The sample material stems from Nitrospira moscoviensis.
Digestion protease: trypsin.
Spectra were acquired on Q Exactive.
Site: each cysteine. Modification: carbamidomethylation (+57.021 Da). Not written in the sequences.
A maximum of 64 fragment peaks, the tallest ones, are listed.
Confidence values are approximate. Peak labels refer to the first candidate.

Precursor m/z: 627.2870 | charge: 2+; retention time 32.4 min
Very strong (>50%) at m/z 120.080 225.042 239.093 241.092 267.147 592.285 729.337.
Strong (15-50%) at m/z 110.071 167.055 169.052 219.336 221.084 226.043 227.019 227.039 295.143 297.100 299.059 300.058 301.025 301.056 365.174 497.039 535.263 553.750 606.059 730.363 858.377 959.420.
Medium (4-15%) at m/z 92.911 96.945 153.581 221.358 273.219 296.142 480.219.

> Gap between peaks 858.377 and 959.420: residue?
A difference of 101.043 is observed; it matches threonine (T), residue mass 101.048.

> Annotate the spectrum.
- y4, 535.263
- y5, 592.285
- y6, 729.337
- y6^2+, 365.174
- y7, 858.377
- y8, 959.420
- y8^2+, 480.219
- y9^2+, 553.750
- b2, 295.143
- a2, 267.147
- imm(H), 110.071
- imm(F), 120.080

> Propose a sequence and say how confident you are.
{"FFTEHGICSR": 0.99}

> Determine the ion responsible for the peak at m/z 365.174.
The annotation at m/z 365.174 is y6^2+, which stands for the last 6 residues (HGICSR), charge 2+.